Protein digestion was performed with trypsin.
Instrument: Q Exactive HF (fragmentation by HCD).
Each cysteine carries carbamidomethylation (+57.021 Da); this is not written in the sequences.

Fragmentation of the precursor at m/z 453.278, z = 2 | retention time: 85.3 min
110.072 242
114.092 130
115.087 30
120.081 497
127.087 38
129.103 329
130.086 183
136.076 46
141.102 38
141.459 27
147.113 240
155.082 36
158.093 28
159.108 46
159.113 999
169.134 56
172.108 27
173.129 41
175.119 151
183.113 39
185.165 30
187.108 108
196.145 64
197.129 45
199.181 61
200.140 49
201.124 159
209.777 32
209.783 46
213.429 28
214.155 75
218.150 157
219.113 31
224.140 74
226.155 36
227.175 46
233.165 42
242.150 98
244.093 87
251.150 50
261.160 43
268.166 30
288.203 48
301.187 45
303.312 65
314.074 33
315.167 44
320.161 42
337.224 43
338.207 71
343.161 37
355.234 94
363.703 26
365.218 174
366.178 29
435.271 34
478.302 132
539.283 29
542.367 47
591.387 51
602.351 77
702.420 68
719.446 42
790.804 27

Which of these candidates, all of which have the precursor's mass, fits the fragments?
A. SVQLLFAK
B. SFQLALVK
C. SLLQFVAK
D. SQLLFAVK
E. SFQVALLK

A, i.e. SVQLLFAK. Looking at matched b and y ions, we get 8 for A, 1 for B, 3 for C, 1 for D and 1 for E.

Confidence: 99%
Peak labels:
imm F 120.081
y1-H2O 129.103
y1-NH3 130.086
y1 147.113
a2 159.113
b2 187.108
int. LL-CO 199.181
y2-H2O 200.140
y2-NH3 201.124
int. QL-CO 214.155
y2 218.150
int. FA 219.113
int. LL 227.175
int. LF-CO 233.165
int. QL 242.150
int. LF 261.160
b3 315.167
int. QLL 355.234
y3 365.218
y4 478.302
y5 591.387
y6-NH3 702.420
y6 719.446